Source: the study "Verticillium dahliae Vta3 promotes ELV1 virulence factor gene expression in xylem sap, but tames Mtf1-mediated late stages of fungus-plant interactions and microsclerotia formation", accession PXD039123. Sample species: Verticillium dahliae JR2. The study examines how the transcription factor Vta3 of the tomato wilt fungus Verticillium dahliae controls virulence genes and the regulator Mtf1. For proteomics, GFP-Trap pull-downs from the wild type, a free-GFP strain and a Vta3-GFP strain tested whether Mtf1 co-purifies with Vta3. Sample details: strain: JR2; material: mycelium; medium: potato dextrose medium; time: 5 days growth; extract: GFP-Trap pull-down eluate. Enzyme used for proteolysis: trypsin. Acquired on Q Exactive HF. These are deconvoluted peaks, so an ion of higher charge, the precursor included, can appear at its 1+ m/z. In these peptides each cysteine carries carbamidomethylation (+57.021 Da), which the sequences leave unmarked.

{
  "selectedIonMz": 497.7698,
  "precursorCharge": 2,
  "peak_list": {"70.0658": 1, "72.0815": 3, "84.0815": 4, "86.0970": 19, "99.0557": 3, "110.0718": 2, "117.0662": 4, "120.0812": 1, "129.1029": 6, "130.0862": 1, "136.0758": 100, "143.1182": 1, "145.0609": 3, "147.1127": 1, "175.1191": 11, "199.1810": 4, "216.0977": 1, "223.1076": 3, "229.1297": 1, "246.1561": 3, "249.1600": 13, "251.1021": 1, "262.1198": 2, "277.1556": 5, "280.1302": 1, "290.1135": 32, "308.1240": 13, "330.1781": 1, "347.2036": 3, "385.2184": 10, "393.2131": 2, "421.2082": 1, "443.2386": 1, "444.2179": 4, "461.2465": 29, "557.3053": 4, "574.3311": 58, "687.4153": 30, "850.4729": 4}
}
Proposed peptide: GSYLINTAR (prob. 99%)
PTMs: none
Elemental formula: C43H71N13O14
Calculated monoisotopic mass: 993.5243 Da
Error: +0.7 ppm
Intensity explained: 90%
Bonds covered: 7 of 8
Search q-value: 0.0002
Stretches of unproven order: G1-S2
Fragment ions: 136.0758 immonium Y | 574.3311 y5 | 290.1135 b3-H2O | 687.4153 y6 | 461.2465 y4 | 86.0970 immonium L/I | 308.1240 b3 | 249.1600 int(YL-CO) | 175.1191 y1 | 277.1556 int(YL) | 117.0662 a2 | 850.4729 y7 | 557.3053 y5-NH3 | 444.2179 y4-NH3 | 347.2036 y3 | 145.0609 b2 | 223.1076 int(SY-CO) | 246.1561 y2 | 393.2131 a4 | 330.1781 y3-NH3 | 421.2082 b4 | 251.1021 int(SY) | 280.1302 a3 | 229.1297 y2-NH3 | 216.0977 int(NT) | 443.2386 y4-H2O